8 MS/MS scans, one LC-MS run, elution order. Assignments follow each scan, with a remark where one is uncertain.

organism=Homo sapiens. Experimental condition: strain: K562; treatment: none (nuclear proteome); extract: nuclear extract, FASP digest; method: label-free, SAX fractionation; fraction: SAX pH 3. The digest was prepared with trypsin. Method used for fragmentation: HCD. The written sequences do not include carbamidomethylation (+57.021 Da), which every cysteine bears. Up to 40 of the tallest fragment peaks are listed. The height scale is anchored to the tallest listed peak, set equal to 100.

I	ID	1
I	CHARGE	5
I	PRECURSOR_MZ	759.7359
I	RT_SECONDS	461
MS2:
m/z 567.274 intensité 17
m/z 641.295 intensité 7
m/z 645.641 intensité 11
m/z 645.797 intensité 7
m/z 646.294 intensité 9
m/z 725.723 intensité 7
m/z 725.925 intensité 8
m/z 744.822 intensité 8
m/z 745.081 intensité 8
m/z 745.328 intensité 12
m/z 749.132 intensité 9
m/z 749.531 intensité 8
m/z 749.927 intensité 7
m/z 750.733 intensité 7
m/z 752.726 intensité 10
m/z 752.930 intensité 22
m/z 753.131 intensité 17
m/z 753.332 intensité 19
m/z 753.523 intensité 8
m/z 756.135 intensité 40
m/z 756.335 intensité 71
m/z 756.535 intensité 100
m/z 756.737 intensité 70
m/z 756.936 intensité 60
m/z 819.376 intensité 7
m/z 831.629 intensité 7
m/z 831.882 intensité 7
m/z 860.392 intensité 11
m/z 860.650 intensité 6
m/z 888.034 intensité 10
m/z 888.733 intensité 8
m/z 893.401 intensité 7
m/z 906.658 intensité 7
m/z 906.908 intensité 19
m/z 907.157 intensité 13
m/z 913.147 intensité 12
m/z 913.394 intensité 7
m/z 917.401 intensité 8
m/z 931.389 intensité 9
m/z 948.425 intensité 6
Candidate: GNGEDGKEKGEDEKEEEDRKETGDGKENEDGKEK (0.60)
Peak labels: 756.535 = precursor-NH3^5+ 13C; 756.335 = precursor-NH3^5+; 756.737 = precursor-NH3^5+ 13C2; 756.936 = precursor-NH3^5+ 13C3; 756.135 = precursor-H2O^5+; 567.274 = y_10^2+; 860.392 = y_22^3+; 645.641 = y_17^3+; 888.034 = b_24^3+; 931.389 = y_8-NH3; 819.376 = y_7; 948.425 = y_8

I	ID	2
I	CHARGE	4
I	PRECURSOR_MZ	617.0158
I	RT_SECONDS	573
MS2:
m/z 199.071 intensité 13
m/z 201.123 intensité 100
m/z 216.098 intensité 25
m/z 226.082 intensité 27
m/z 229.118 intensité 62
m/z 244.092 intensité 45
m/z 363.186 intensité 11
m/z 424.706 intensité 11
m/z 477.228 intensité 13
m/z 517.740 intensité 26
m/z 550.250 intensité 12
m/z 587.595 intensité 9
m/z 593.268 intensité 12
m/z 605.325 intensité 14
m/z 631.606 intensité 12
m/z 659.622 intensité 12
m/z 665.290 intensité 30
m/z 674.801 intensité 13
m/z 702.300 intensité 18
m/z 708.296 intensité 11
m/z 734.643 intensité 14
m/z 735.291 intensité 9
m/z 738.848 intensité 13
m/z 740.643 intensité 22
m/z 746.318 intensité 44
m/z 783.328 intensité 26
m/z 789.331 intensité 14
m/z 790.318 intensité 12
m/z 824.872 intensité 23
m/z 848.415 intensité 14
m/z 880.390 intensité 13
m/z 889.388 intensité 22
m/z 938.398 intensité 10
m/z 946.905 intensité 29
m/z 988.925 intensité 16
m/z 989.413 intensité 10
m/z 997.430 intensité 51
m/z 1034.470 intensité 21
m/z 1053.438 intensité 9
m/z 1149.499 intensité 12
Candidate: VENETDEGDKAQDGENEKNSEK (0.90)
Calculated mass: 2464.0474 Da
Peak labels: 201.123 = a_2; 229.118 = b_2; 997.430 = y_18^2+; 244.092 = internal-EN; 746.318 = y_20^3+; 665.290 = y_18^3+; 946.905 = y_17^2+; 226.082 = internal-EN-H2O; 517.740 = y_9^2+; 216.098 = internal-EN-CO; 824.872 = y_15^2+; 889.388 = y_16^2+; 1034.470 = y_9; 988.925 = y_18-NH3^2+; 605.325 = y_5; 848.415 = y_7; 789.331 = y_21^3+; 674.801 = y_12^2+; 738.848 = y_13^2+; 880.390 = y_16-H2O^2+; 477.228 = y_4; 593.268 = y_16^3+; 631.606 = y_17^3+; 550.250 = y_15^3+; 1149.499 = y_10; 708.296 = y_19^3+; 424.706 = y_7^2+; 363.186 = y_3; 938.398 = y_17-NH3^2+; 1053.438 = y_19-NH3^2+

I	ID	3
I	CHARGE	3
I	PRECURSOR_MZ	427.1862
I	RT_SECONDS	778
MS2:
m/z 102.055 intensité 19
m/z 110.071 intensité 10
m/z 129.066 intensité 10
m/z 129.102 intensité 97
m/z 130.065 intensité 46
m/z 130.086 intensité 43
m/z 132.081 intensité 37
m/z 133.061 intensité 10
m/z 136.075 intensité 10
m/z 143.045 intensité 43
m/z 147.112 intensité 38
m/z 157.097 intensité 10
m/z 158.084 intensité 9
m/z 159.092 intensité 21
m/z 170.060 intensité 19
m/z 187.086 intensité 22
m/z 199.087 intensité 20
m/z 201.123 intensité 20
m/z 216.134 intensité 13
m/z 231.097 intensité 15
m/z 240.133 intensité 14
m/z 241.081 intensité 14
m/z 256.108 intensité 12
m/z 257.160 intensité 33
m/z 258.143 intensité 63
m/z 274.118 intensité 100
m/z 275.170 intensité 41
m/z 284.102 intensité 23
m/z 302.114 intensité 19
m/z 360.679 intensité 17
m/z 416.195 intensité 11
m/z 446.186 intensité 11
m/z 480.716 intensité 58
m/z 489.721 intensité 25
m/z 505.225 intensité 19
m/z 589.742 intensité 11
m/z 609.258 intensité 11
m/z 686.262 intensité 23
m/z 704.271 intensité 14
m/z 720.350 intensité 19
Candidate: DWEESKDDQK (0.99)
Calculated mass: 1278.5364 Da
Peak labels: 274.118 = a_2; 129.102 = y_1-H2O; 258.143 = y_2-NH3; 480.716 = y_8-H2O^2+; 130.086 = y_1-NH3; 275.170 = y_2; 147.112 = y_1; 257.160 = y_2-H2O; 489.721 = y_8^2+; 284.102 = b_2-H2O; 187.086 = y_3-NH3^2+; 159.092 = Imm-W; 505.225 = y_4; 102.055 = Imm-E; 302.114 = b_2; 720.350 = y_6; 360.679 = y_6^2+; 216.134 = internal-SK; 446.186 = internal-SKDD; 416.195 = y_7-H2O^2+

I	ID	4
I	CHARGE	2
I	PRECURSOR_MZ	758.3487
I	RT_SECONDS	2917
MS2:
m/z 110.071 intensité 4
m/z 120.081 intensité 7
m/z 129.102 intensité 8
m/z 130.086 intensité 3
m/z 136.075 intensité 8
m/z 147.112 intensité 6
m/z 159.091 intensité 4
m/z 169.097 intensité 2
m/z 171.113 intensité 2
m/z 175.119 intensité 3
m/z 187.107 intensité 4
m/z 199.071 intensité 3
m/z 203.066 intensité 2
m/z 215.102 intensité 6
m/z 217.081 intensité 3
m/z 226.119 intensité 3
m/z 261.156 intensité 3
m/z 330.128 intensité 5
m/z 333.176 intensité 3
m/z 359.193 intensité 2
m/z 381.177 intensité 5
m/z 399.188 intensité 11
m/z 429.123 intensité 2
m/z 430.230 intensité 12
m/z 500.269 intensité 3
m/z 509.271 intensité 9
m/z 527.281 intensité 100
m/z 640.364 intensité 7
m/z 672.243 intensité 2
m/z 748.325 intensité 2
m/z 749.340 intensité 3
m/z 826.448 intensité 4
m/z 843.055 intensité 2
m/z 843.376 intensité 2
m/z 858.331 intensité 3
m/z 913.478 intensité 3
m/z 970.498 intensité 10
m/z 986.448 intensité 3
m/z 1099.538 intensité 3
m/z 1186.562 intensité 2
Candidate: VDDSEGSWIPPGEK (0.99)
Calculated mass: 1514.6889 Da
Peak labels: 527.281 = y_5; 430.230 = y_4; 970.498 = y_9; 509.271 = y_5-H2O; 129.102 = y_1-H2O; 640.364 = y_6; 147.112 = y_1; 215.102 = b_2; 330.128 = b_3; 381.177 = internal-PPGE; 159.091 = Imm-W; 187.107 = a_2; 826.448 = y_7; 858.331 = b_8-H2O; 1099.538 = y_10; 217.081 = internal-SE; 333.176 = y_3; 913.478 = y_8; 130.086 = y_1-NH3; 199.071 = internal-SE-H2O; 749.340 = precursor-H2O^2+; 1186.562 = y_11; 672.243 = b_7-H2O; 203.066 = internal-DS

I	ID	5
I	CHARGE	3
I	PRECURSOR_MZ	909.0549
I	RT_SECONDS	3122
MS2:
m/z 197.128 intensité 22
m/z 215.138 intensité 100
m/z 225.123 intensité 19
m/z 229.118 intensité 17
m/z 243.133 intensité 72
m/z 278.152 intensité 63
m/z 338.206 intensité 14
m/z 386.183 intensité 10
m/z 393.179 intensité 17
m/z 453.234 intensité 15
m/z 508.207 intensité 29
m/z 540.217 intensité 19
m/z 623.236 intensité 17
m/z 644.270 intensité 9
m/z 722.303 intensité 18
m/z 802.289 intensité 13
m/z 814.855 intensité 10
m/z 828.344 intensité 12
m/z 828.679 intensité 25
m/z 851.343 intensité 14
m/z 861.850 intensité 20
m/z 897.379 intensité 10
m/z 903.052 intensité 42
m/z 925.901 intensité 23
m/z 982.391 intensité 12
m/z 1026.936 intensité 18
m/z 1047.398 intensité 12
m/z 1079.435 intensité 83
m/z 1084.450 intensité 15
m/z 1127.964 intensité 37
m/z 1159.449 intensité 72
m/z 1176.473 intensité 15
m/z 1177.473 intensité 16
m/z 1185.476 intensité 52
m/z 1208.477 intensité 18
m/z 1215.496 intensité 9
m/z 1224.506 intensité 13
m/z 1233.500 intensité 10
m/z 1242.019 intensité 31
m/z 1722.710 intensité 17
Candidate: ELLDSDSDKPCKEEPMEVDDDMK (0.99)
Calculated mass: 2724.1452 Da
Peak labels: 215.138 = a_2; 1079.435 = y_9; 243.133 = b_2; 278.152 = y_2; 1185.476 = y_20^2+; 903.052 = precursor-H2O^3+; 1127.964 = y_19^2+; 1242.019 = y_21^2+; 508.207 = y_4; 828.679 = y_21^3+ 13C; 925.901 = y_15^2+; 861.850 = y_14^2+; 540.217 = y_9^2+; 225.123 = b_2-H2O; 1208.477 = y_10; 1026.936 = y_17^2+; 722.303 = y_6; 623.236 = y_5; 1722.710 = y_14; 393.179 = y_3; 229.118 = internal-LD; 1084.450 = y_18^2+; 453.234 = b_4-H2O; 1176.473 = y_20-H2O^2+; 338.206 = b_3-H2O; 851.343 = y_7; 1224.506 = b_21^2+; 828.344 = y_21^3+; 982.391 = y_8; 1233.500 = y_21-NH3^2+; 386.183 = internal-KPC; 814.855 = b_14-H2O^2+; 644.270 = internal-PCKEE; 1215.496 = b_21-H2O^2+

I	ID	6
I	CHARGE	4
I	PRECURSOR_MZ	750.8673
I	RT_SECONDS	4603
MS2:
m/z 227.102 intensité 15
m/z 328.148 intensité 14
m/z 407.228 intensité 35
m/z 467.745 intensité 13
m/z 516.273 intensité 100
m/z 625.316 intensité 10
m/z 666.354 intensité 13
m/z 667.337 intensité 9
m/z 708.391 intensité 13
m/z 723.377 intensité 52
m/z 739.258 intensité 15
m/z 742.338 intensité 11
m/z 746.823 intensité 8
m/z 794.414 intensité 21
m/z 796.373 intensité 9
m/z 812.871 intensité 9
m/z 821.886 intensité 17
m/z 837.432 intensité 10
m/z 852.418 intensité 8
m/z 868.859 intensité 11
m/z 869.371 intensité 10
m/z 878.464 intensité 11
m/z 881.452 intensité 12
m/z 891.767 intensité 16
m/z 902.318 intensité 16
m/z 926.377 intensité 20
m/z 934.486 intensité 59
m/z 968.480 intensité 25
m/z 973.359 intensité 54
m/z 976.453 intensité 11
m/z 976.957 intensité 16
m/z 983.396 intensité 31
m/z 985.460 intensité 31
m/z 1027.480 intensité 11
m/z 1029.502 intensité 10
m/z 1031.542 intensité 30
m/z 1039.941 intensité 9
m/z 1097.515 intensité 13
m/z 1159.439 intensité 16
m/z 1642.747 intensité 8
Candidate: TPEPLEEFPKREDQEGSPPETSLPYK (0.90)
Calculated mass: 2999.4400 Da
Peak labels: 516.273 = y_9^2+; 934.486 = y_8; 407.228 = y_3; 985.460 = b_17^2+; 1031.542 = y_9; 976.957 = b_17-NH3^2+; 891.767 = y_23^3+; 227.102 = internal-PE; 328.148 = b_3; 467.745 = y_8^2+; 708.391 = y_6; 976.453 = b_17-H2O^2+; 837.432 = y_7; 625.316 = internal-PPETSL; 1029.502 = y_18^2+; 667.337 = b_6; 796.373 = b_7

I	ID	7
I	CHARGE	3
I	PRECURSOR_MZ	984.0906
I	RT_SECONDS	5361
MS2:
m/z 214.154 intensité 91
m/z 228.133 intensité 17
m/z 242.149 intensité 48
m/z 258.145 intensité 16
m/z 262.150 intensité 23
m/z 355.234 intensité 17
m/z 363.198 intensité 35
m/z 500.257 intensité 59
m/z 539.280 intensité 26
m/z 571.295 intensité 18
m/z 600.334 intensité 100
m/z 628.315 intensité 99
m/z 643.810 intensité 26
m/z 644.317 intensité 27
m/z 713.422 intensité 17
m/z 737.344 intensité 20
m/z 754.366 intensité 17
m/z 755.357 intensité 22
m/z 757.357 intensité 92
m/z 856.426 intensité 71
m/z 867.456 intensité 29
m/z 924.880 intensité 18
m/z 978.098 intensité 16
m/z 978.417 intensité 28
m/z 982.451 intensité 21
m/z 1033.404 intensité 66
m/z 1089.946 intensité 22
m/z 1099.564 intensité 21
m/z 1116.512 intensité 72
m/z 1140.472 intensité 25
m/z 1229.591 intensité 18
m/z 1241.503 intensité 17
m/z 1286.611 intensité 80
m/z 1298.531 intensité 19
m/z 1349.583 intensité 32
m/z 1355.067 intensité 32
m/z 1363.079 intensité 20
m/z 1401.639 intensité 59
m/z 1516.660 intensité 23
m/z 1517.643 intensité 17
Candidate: QILNSDTIGCCGDDN[+0.9840]GLMEVEGAHTSR (0.99)
Calculated mass: 2949.2539 Da
Peak labels: 628.315 = y_6; 757.357 = y_7; 214.154 = a_2; 1286.611 = y_12; 1116.512 = y_10; 856.426 = y_8; 1033.404 = y_19^2+; 1401.639 = y_13; 500.257 = y_4; 242.149 = b_2; 363.198 = y_3; 1355.067 = y_25^2+; 867.456 = b_8-H2O; 978.417 = precursor-NH3^3+; 644.317 = y_12^2+ 13C; 643.810 = y_12^2+; 539.280 = b_5-NH3; 1140.472 = y_21^2+; 262.150 = y_2; 1516.660 = y_14; 755.357 = b_7-NH3; 1089.946 = y_20^2+; 1298.531 = y_24^2+; 1229.591 = y_11; 571.295 = y_5; 924.880 = y_17^2+; 754.366 = b_7-H2O; 355.234 = b_3; 228.133 = internal-LN; 1241.503 = y_23^2+

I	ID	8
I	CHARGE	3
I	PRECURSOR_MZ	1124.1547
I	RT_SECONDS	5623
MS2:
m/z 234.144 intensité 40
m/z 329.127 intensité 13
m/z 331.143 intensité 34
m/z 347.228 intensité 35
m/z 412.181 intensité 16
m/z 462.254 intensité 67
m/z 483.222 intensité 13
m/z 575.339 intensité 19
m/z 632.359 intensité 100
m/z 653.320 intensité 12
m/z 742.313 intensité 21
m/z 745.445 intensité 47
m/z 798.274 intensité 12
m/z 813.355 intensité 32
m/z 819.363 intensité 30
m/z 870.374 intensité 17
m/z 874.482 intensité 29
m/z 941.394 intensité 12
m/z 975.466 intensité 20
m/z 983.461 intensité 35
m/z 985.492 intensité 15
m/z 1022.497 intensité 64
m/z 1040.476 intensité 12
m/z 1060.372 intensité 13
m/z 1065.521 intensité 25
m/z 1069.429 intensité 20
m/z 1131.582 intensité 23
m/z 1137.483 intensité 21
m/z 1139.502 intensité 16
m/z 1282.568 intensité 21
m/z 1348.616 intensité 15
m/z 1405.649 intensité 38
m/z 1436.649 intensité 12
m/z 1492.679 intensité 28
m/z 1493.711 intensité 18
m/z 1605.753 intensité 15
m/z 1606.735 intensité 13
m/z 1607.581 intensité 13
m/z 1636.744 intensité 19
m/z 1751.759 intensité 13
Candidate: AVCPAGGEAGLGGCSSSTN[+0.9840]GSSGGCEQELGLDLSK (0.98)
Calculated mass: 3369.4395 Da
Peak labels: 632.359 = y_6; 462.254 = y_4; 745.445 = y_7; 234.144 = y_2; 1405.649 = y_13; 983.461 = b_11; 347.228 = y_3; 331.143 = b_3; 813.355 = b_9; 874.482 = y_8; 1492.679 = y_14; 1131.582 = y_10; 742.313 = b_8; 1137.483 = y_22^2+; 1636.744 = y_16; 575.339 = y_5; 870.374 = b_10; 412.181 = internal-PAGGE; 1348.616 = y_12; 1751.759 = y_17; 329.127 = internal-CPA; 1040.476 = b_12